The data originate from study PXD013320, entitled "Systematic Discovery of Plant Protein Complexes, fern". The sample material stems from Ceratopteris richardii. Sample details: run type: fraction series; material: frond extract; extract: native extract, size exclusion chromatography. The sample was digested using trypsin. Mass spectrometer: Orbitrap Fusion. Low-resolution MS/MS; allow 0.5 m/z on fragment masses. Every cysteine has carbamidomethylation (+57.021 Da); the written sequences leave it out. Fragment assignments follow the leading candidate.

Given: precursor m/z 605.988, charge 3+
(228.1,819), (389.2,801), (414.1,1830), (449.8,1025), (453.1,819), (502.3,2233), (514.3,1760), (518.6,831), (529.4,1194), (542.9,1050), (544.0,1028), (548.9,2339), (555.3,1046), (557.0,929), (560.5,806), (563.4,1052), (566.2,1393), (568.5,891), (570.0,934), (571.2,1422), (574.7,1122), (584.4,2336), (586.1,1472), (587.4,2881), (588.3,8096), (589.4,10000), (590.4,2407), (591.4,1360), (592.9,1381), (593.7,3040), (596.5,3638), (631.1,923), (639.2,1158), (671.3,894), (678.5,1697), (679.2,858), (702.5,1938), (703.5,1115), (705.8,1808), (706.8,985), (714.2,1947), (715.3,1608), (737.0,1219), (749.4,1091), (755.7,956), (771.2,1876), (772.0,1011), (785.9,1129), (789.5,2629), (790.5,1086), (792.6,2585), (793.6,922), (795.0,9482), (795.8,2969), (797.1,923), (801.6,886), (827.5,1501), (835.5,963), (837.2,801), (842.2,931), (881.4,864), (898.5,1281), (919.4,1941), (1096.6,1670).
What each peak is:
- y3 +LEK, 389.2
- y4 +L, 502.3
- y5 +S, 589.4
- y6 +I, 702.5
- y7 +S, 789.5
- y14^2+, 795.0
- b2 +NI, 228.1
- b7, 827.5
- b8 +A, 898.5
- b8^2+, 449.8
- b9^2+ +E, 514.3
- b14^2+, 771.2
- b15^2+ +E, 835.5
- b10-18, 1096.6
- b10-18^2+, 548.9
- b6 or b13^2+, 714.2
- y5 isotope, 590.4
- y6 isotope, 703.5
- y7 isotope, 790.5
ID: NIWANDLAESISLLEK (high)
Modifications: none
Elemental formula: C81H130N20O27
Source protein: 5-methyltetrahydropteroyltriglutamate--homocysteine S-methyltransferase (KP509_12G086700, A0A8T2TNS2)
Residues: 402-417
Precursor neutral mass: 1814.942 Da